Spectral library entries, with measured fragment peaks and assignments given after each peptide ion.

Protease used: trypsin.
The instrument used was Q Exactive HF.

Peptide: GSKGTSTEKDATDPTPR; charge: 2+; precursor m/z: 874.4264
	129.103:18
	129.113:1 [imm(R)]
	141.102:1
	175.119:3 [y1]
	212.140:1
	216.135:2 [internal SK]
	237.135:1
	255.145:9 [b3-H2O]
	272.172:5 [y2]
	273.154:1 [b3]
	302.796:2
	312.166:4 [b4-H2O]
	330.177:3 [b4]
	356.193:1 [y3-NH3]
	409.224:1
	413.213:2 [b5-H2O]
	426.246:10
	431.225:2 [b5]
	452.262:12 [y4-H2O]
	453.260:3
	470.272:100 [y4]
	482.233:1
	518.258:1 [b6]
	543.146:1
	585.302:1 [y5]
	604.292:1
	619.305:1 [b7]
	686.342:1 [y6]
	730.340:1 [b8-H2O]
	748.347:2 [b8]
	757.383:7 [y7]
	802.393:1 [y15++]
	865.417:1 [parent-H2O++]
	872.411:5 [y8]
	876.440:2 [b9]
	973.438:1
	991.463:2 [b10]
	1000.504:4 [y9]
	1006.426:2
	1129.541:2 [y10]
	1134.507:2
	1230.603:3 [y11]
	1242.546:2
	1260.575:3 [b13-H2O]
	1278.581:11 [b13]
	1281.607:1
	1317.624:3 [y12]
	1418.667:1 [y13]
	1419.663:2 [y13 isotope]
	1475.684:3 [y14]
Confidence: confident

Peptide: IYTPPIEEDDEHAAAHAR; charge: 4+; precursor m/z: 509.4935
	120.081:37
	127.087:9
	129.102:100
	130.066:10
	130.086:11
	136.076:97 [imm(Y)]
	143.118:9
	147.113:19
	155.082:8
	156.077:36
	159.078:8
	159.092:12
	159.113:13
	169.097:6
	169.134:8
	171.113:11
	173.128:11
	175.119:32 [y1]
	183.149:23
	185.092:8
	185.165:7
	186.124:7
	187.108:6
	197.128:7
	199.108:7
	201.124:15
	211.145:8
	212.102:7
	213.087:7
	215.139:10
	224.136:7
	225.099:9
	226.156:11
	235.112:13
	235.116:13
	240.134:8
	243.135:8
	244.166:23
	246.156:10 [y2]
	249.098:7
	249.160:27 [a2]
	251.151:12
	263.139:7
	269.160:7
	277.155:10 [b2]
	301.118:8
	302.832:7
	350.109:8
	361.198:7
	378.204:9 [b3]
	380.212:14
	383.216:10 [y3]
	431.230:10
	434.237:11
	448.235:12
	454.255:15 [y4]
	515.295:7
	522.313:8
	525.290:31 [y5]
	572.305:10 [b5]
	596.326:42 [y6]
	619.369:22
	669.235:6
	733.381:13 [y7]
Confidence: confident

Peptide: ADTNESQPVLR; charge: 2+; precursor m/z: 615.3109
	120.081:10
	129.066:14
	129.102:100
	130.086:15
	136.064:7
	136.076:27
	138.055:8
	139.245:7
	141.066:16
	143.118:14
	147.112:16
	152.917:7
	156.076:9
	158.092:14 [y1-NH3]
	159.077:12 [a2]
	167.081:9
	173.093:7
	175.119:47 [y1]
	181.109:7
	187.071:14 [b2]
	197.128:9
	199.071:8
	201.124:8
	209.105:10
	212.139:7
	216.098:14
	218.559:11
	221.102:12
	226.118:14
	243.143:9
	244.093:16
	244.165:12
	249.097:16
	272.173:9
	288.205:12 [y2]
	299.089:7
	302.841:7
	313.114:11
	467.298:12 [y4-NH3]
	484.326:62 [y4]
	532.642:9
	612.384:15 [y5]
	699.412:60 [y6]
	828.452:26 [y7]
	942.497:15 [y8]
Confidence: confident

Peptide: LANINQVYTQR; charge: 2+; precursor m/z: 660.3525
	120.080:27
	129.102:100
	130.086:11
	133.061:7
	136.076:43 [imm(Y)]
	147.112:18
	155.081:8
	157.133:21 [a2]
	158.093:10 [y1-NH3]
	159.113:7
	173.092:9
	173.128:9
	175.119:64 [y1]
	181.061:18
	183.113:15
	185.128:29 [b2]
	185.165:19
	186.087:15
	187.107:8
	197.128:13
	199.072:13
	200.139:33
	202.082:7
	212.102:9
	215.139:16
	216.097:87
	226.118:11
	228.134:17
	229.118:7
	240.136:11
	243.109:12
	243.135:17
	244.129:8
	253.191:9
	254.192:10
	272.170:10
	283.143:7
	286.150:7 [y2-NH3]
	299.172:37 [b3]
	311.172:8
	329.181:19
	342.177:12 [internal NIN]
	404.226:17 [y3]
	490.260:7
	567.287:31 [y4]
	577.292:13
	597.432:14
	666.353:27 [y5]
	678.340:23
	679.352:9
	749.372:52
	777.399:9 [y6-NH3]
	794.413:22 [y6]
	818.445:19
	819.460:24
	862.465:41
	891.435:11 [y7-NH3]
	908.459:60 [y7]
	973.485:6
	991.513:29
	1021.546:11 [y8]
	1104.597:26
	1105.568:9
	1135.573:9 [y9]
Confidence: probable

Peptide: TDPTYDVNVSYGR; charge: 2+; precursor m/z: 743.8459
	120.081:17
	126.055:14
	129.066:15
	129.102:81
	130.050:10
	136.076:62 [imm(Y)]
	141.102:19
	145.097:15
	147.112:14
	155.081:12
	157.097:23
	158.092:12 [y1-NH3]
	167.081:12
	169.097:17
	171.077:23
	171.113:66
	173.092:32
	175.119:56 [y1]
	181.097:35
	184.109:10
	185.092:17
	186.124:12
	187.108:18
	189.087:28 [a2]
	199.107:55
	201.087:61
	201.123:20
	212.103:51
	213.087:13
	214.118:11
	216.097:11
	217.082:20 [b2]
	226.118:15
	227.103:13
	232.139:25 [y2]
	237.123:12
	240.134:16
	272.172:12
	296.124:13 [b3-H2O]
	300.155:19
	340.160:32
	344.159:15
	380.147:14 [internal TYD]
	395.204:11 [y3]
	469.263:22
	477.196:38 [internal DPTY]
	482.238:36 [y4]
	558.338:12
	581.307:23 [y5]
	695.343:62 [y6]
	794.415:78 [y7]
	840.466:38
	909.442:76 [y8]
	920.477:11
	937.520:100
	961.456:10
	1058.499:58
	1065.568:11
	1072.502:76 [y9]
	1173.554:46 [y10]
	1183.538:10
	1187.520:12
	1270.601:14 [y11]
	1276.673:13
Confidence: confident

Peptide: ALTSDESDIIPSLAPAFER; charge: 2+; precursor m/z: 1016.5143
	129.103:8
	135.622:7
	136.076:7
	157.134:15 [a2]
	161.545:6
	169.096:6 [internal AP]
	175.119:16 [y1]
	185.128:11 [b2]
	218.556:9
	230.074:6
	245.077:10 [internal DE]
	286.175:8 [b3]
	312.965:7
	452.207:8
	619.319:22 [y5]
	629.219:7
	690.358:15 [y6]
	819.328:11 [b8]
	932.431:7 [b9]
	987.523:100 [y9]
	1100.605:22 [y10]
	1415.743:8 [y13]
	1672.767:8
Confidence: confident